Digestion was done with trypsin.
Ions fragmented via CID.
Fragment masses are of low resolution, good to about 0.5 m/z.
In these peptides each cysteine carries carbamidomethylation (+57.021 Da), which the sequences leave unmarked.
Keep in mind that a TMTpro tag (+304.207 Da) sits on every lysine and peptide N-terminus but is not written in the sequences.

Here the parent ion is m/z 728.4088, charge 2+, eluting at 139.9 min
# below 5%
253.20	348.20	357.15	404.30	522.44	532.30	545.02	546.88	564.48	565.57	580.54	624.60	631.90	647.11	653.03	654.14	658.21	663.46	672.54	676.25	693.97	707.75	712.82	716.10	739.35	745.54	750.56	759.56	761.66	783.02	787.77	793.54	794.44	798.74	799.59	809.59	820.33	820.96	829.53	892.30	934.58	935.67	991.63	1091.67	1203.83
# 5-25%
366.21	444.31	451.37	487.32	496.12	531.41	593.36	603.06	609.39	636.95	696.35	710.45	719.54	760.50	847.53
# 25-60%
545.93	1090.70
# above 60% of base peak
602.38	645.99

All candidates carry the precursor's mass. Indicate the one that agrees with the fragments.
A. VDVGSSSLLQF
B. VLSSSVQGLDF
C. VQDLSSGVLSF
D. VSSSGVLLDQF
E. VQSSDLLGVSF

Answer: C
The b and y ions that match come to 2 for A, 2 for B, 15 for C, 3 for D and 8 for E.

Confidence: firm
Annotation:
- 253.20: y2
- 366.21: y3
- 404.30: b1
- 609.39: y6
- 696.35: y7
- 719.54: prec-18(2+)
- 760.50: b4
- 761.66: b4+i
- 809.59: y8
- 829.53: b5-18
- 847.53: b5
- 934.58: b6
- 935.67: b6+i
- 991.63: b7
- 1090.70: b8
- 1091.67: b8+i
- 1203.83: b9